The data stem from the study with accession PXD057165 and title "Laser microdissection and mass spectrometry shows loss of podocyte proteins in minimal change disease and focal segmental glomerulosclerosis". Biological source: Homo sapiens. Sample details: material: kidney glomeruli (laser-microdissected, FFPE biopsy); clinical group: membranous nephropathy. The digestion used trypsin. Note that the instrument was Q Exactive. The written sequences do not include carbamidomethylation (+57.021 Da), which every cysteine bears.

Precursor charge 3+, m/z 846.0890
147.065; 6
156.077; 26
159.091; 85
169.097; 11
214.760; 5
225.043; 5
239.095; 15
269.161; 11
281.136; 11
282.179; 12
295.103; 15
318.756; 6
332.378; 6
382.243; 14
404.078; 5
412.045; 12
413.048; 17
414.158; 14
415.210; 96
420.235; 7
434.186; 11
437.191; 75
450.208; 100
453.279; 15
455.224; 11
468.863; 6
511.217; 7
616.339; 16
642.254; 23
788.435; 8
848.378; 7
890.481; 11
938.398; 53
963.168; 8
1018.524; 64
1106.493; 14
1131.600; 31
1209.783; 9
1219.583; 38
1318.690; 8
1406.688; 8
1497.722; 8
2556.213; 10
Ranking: {"NPSDPMPQAPALWIETTAYALLH": 0.99}
Mods: none
Precursor mass error: -0.6 ppm
Matched intensity: 49%
Bond coverage: 14 of 22
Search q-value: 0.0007
Cleavage: one end was not made by the enzyme
Order not fixed by the main ion series: N1-D4, P7-A9, P10-A11, E15-T16, T17-A18
Interpreted peaks:
159.091  immonium W
1018.524  y9
938.398  b9
1219.583  b12
1131.600  y10
156.077  y1
642.254  b6
616.339  y5
453.279  y4
414.158  b4
382.243  y3
1106.493  b11
282.179  internal-PAL
269.161  y2
890.481  y16-H2O²⁺
169.097  internal-AP
788.435  y7
511.217  b5